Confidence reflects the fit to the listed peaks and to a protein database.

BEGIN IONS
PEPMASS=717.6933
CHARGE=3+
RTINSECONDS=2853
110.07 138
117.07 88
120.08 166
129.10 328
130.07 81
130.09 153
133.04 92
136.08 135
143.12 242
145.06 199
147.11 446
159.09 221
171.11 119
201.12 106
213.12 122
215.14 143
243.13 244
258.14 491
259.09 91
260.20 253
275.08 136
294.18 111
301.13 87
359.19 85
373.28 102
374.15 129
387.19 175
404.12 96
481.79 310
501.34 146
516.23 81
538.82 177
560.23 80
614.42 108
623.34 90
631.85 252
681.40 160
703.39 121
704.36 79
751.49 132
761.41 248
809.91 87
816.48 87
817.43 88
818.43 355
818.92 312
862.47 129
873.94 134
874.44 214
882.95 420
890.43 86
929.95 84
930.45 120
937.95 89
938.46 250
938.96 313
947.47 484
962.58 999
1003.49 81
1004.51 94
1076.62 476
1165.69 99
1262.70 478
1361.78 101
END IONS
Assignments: y1 +K at 147.11 | y2 +I at 260.20 | y3 +I at 373.28 | y4 +Q at 501.34 | y5 +I at 614.42 | y6 +H at 751.49 | y8 +PN at 962.58 | y8++ at 481.79 | y9 +N at 1076.62 | y9++ at 538.82 | y10 +W at 1262.70 | y10++ at 631.85 | y11 +V at 1361.78 | y11++ at 681.40 | y12++ +C[Carbamidomethyl] at 761.41 | y13++ +N at 818.43 | y14++ +E at 882.95 | y15++ +E at 947.47 | b2 +SG at 145.06 | b3 +L at 258.14 | b4 +E at 387.19 | b5 +E at 516.23 | y1-H2O at 129.10 | y1-NH3 at 130.09 | y10-NH3++ at 623.34 | y13-NH3++ at 809.91 | y14-H2O++ at 873.94 | y14-NH3++ at 874.44 | y15-H2O++ at 938.46 | y15-NH3++ at 938.96 | a2 at 117.07 | a4 at 359.19 | GL-CO internal at 143.12 | GL internal at 171.11 | LE-CO internal at 215.14 | LE internal at 243.13 | EE internal at 259.09 | NC[Carbamidomethyl] internal at 275.08 | WN internal at 301.13 | NC[Carbamidomethyl]V internal at 374.15 | ENC[Carbamidomethyl] internal at 404.12 | NC[Carbamidomethyl]VW internal at 560.23 | PNHIQI internal at 703.39 | imm(H) at 110.07 | imm(C(cam)) at 133.04 | imm(W) at 159.09
Assignment: SGLEENC[Carbamidomethyl]VWNPNHIQIIK - 0.99
Theoretical neutral mass: 2150.0579 Da
Bonds covered: 15 of 17
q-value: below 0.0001
Stretches of unproven order: S1-G2, P11-N12

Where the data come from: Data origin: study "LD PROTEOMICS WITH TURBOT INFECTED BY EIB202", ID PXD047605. Source species: Scophthalmus maximus. Conditions of this sample: material: liver lipid droplets; time: 48 hours post-injection; treatment: PBS injection (control). The digestion used trypsin. Recorded with HCD fragmentation (instrument: Q Exactive HF).